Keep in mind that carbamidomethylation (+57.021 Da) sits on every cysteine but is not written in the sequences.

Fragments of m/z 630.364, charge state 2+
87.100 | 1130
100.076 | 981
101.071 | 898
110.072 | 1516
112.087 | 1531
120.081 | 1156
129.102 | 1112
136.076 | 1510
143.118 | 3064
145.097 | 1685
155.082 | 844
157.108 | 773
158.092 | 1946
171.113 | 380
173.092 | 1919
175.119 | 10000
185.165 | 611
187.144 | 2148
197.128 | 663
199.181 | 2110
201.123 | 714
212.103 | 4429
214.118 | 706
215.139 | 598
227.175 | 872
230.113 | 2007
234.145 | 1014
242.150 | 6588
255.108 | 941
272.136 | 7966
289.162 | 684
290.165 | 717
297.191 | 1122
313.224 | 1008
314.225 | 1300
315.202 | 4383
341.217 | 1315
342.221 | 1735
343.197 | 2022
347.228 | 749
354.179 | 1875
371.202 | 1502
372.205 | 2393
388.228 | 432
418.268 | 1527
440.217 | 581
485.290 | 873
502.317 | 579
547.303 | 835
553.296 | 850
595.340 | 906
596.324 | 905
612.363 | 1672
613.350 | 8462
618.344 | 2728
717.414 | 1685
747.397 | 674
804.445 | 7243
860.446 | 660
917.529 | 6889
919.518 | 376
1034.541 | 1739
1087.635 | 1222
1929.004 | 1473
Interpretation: ATGILSVAEALSK
Certainty: 99%
Mods: none
Elemental formula: C55H98N14O19
Explained intensity: 34%
Bond coverage: 10 of 12
Organism: Nematostella vectensis
Observed mass: 1258.713 Da
Peak labels: y1-H2O 129.102 | a2 145.097 | b2-H2O 155.082 | b2 173.092 | b3-H2O 212.103 | b3 230.113 | y2 234.145 | a4 315.202 | b4 343.197 | y3 347.228 | y4 418.268 | y5 547.303 | y6 618.344 | y7 717.414 | y8 804.445 | y9 917.529 | y11 1087.635

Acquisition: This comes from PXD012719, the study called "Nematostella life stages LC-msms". The sample originates from Nematostella vectensis. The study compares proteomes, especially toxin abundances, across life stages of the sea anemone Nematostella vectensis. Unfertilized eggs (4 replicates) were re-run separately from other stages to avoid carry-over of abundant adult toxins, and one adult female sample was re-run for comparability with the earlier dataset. The peptides come from proteins digested with trypsin. Mass spectrometer: Q Exactive. Charge deconvolution was applied to those fragments whose charge was readable.